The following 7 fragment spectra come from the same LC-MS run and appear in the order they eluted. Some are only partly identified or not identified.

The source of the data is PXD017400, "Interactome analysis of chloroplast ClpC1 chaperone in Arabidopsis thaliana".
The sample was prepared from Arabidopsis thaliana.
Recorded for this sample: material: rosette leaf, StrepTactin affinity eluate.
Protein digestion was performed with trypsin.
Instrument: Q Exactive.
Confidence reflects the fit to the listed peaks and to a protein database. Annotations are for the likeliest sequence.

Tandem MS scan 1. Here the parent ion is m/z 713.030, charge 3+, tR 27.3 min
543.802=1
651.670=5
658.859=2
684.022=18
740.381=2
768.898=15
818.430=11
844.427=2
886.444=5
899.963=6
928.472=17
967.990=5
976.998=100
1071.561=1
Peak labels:
- 543.802: y10^2
- 658.859: y12^2 +TE
- 740.381: y13^2 +Y
- 768.898: y14^2 +G
- 818.430: y15^2 +V
- 899.963: y16^2 +Y
- 928.472: y17^2 +G
- 976.998: y18^2 +P
- 651.670: y18^3
- 684.022: y19^3 +P
- 967.990: y18-H2O^2
Candidates, best first:
1. SPPGYVGYTEGGQLTEAVRR (0.90)
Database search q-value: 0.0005

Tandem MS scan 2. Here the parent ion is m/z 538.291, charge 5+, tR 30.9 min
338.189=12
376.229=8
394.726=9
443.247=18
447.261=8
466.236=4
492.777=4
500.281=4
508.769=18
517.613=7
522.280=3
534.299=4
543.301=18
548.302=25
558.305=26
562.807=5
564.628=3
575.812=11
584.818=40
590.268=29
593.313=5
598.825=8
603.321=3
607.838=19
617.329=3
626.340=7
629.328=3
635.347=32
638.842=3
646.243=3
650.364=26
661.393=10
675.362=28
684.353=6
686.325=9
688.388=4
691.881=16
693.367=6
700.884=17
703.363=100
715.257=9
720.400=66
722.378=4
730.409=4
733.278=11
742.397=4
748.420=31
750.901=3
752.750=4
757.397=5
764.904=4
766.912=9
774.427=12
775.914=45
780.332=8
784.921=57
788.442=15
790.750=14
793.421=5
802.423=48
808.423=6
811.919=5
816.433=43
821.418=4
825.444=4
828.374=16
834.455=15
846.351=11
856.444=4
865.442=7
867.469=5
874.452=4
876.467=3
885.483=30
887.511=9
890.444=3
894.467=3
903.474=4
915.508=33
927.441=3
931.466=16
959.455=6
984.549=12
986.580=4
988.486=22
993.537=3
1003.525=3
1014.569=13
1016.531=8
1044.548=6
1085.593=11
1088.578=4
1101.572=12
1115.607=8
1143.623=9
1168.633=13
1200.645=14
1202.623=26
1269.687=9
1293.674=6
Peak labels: no ion series assigned
Candidates, best first: unidentified

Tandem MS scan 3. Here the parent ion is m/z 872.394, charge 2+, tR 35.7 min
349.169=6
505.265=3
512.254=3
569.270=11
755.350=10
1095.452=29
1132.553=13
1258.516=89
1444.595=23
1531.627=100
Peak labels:
- 569.270: y5
- 755.350: y6 +W
- 1095.452: y9 +D[Dehydrated]NE
- 1258.516: y10 +Y
- 1444.595: y11 +W
- 1531.627: y12 +S
Candidates, best first:
1. LVSWYD[Dehydrated]NEWGYSSR (0.65)
2. LVSWYDNE[Dehydrated]WGYSSR (0.25)
The doubt is over which residue is modified.

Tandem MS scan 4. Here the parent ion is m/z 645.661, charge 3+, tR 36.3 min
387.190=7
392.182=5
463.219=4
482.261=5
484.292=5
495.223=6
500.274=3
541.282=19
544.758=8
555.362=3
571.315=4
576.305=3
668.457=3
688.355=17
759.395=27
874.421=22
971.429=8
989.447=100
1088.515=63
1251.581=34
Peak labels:
- 541.282: y5
- 688.355: y6 +F
- 759.395: y7 +A
- 874.421: y8 +D
- 989.447: y9 +N[Deamidated]
- 495.223: y9^2
- 1088.515: y10 +V
- 544.758: y10^2
- 1251.581: y11 +Y
- 571.315: b6
- 971.429: y9-H2O
- 387.190: internal SLAD
- 392.182: internal DLY
- 463.219: internal ADLY
Candidates, best first:
1. LASLADLYVN[Deamidated]DAFGTAHR (0.90)
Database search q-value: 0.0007

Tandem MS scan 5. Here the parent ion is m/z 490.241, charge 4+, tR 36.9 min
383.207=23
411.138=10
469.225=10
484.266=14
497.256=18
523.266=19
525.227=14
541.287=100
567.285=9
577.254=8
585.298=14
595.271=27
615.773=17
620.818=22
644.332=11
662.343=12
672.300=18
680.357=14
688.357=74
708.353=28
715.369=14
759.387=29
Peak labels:
- 484.266: y4
- 541.287: y5 +G
- 688.357: y6 +F
- 759.387: y7 +A
- 595.271: b6
- 708.353: b7 +L
- 577.254: b6-H2O
- 680.357: a7
Candidates, best first:
1. LASLADLYVNDAFGTAHR with an aluminium ion in place of three protons (+23.958 Da); the site is not settled (0.40)

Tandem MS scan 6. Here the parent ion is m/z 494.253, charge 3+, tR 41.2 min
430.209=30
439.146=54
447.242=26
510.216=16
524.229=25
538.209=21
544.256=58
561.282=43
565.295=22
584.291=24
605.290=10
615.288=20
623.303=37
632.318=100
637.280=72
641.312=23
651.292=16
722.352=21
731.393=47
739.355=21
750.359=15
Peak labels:
- 447.242: y3 +NWK
- 561.282: y4 +N
- 632.318: y5 +A
- 731.393: y6 +V
- 584.291: y10^2
- 637.280: b6
- 750.359: b7 +I
- 430.209: y3-NH3
- 544.256: y4-NH3
- 615.288: y5-NH3
Candidates, best first:
1. VVDLADIVANNWK and an aluminium ion in place of three protons (+23.958 Da), position not fixed by the fragments (0.90)

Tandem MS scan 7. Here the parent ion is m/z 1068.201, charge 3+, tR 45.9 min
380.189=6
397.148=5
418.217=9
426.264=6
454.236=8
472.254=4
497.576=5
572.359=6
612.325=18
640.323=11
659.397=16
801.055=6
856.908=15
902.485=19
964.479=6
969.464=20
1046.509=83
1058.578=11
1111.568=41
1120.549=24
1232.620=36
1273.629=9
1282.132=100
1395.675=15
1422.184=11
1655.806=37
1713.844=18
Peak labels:
- 418.217: y3 +WGR
- 659.397: y5 +KI
- 902.485: y8 +GAD
- 1058.578: y10 +GV
- 1232.620: y11 +C[Propionamide]
- 1395.675: y12 +Y
- 1655.806: y14 +PY
- 856.908: y15^2 +G
- 969.464: y17^2 +PQ
- 1046.509: y19^2 +PG
- 1282.132: y24^2
- 454.236: b4
- 640.323: b5 +W
- 1111.568: b10
- 1273.629: y24-NH3^2
- 612.325: a5
- 380.189: internal PGPQ
- 472.254: internal PVGAF
Candidates, best first:
1. WPLGWPVGAFPGPQGPYYC[Propionamide]GVGADKIWGR (0.40)